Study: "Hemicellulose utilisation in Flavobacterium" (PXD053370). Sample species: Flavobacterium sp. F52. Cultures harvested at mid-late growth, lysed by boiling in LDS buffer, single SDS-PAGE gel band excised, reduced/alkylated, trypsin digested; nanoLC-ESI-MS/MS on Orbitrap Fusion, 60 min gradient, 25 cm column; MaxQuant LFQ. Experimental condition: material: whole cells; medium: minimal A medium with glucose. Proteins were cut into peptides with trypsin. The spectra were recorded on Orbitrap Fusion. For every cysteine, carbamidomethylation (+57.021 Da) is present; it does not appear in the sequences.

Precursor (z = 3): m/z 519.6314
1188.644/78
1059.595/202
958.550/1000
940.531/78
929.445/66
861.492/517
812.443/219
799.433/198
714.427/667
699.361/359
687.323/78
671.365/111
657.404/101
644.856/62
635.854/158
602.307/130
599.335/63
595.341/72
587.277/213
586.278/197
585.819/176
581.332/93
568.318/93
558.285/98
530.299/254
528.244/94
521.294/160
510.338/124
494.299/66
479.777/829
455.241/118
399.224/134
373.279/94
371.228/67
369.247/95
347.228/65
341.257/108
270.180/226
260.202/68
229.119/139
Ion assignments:
958.550 → y8
479.777 → y8++
714.427 → y6
861.492 → y7
699.361 → int. PFGFHI
530.299 → y9++
270.180 → b3
1059.595 → y9
586.278 → int. PFGFH
585.819 → y10-H2O++
521.294 → y9-H2O++
635.854 → y11-NH3++
229.119 → int. VE
399.224 → int. GLVE
510.338 → y4
455.241 → int. GFHI
657.404 → y5
369.247 → b4
373.279 → y3
581.332 → b6-H2O
1188.644 → y10
260.202 → y2
599.335 → b6
Candidate peptides:
  VGLVETPFGFHIIK (99%)
Cleavages seen: 10 of 13
Observed mass: 1555.872 Da
Stretches of unproven order: V1-L3, I13-K14